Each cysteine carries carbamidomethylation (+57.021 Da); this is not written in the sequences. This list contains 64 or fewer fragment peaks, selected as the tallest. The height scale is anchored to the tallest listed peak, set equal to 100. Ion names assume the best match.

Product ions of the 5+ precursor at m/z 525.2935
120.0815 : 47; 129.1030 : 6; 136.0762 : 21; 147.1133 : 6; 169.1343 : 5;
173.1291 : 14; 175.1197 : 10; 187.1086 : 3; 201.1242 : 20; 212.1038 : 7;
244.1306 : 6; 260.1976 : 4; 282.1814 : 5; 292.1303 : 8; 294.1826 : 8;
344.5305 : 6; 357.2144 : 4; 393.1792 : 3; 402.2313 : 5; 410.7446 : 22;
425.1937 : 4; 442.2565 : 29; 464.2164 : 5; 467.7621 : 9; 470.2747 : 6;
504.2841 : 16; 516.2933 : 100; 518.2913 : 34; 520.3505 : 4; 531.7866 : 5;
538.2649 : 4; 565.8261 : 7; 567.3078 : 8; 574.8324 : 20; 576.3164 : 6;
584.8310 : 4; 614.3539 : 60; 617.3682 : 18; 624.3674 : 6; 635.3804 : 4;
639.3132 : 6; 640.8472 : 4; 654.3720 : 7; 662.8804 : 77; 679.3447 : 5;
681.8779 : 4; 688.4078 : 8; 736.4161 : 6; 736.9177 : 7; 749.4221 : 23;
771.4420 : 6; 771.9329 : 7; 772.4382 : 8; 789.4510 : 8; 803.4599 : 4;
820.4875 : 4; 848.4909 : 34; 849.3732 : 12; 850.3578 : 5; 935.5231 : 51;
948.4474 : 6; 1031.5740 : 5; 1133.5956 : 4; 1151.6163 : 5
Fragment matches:
y1 175.1197
y4 470.2747
y7 820.4875
y7^2 410.7446
y8^2 467.7621
y9 1031.5740
y9^2 516.2933
y9^3 344.5305
y10^2 565.8261
y11^2 614.3539
y12^2 662.8804
y12^3 442.2565
y13^2 736.4161
y14^2 771.9329
b2 244.1306
b3 357.2144
b4 504.2841
b5 617.3682
b6 688.4078
b7 789.4510
b10 1151.6163
b10^2 576.3164
y7-NH3 803.4599
y7-NH3^2 402.2313
y12-NH3^2 654.3720
b7-H2O 771.4420
b9-H2O^2 531.7866
b10-H2O^2 567.3078
b11-H2O^2 640.8472
internal PN 212.1038
internal YQ 292.1303
internal PPV 294.1826
internal TYQ 393.1792
internal ATYQ 464.2164
imm(F) 120.0815
imm(Y) 136.0762
y13^2 13C 736.9177
y14^2 13C 772.4382
Peptide matches:
  KDLFIATYQAFPPVPNPPRPPTR: 99%
PTMs: none
Precursor mass error: +7.3 ppm
Share of listed intensity explained: 66%
Bond coverage: 16 of 22
From protein: Beta-arrestin-2 (ARRB2, P32121)
Residues: 78-100
Species: Homo sapiens
Neutral mass: 2621.431 Da
Residues the ladder does not order: K1-D2, Y8-Q9, P17-R19, P20-T22

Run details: Sample: Homo sapiens. Digestion enzyme: trypsin. Ion dissociation was performed by HCD.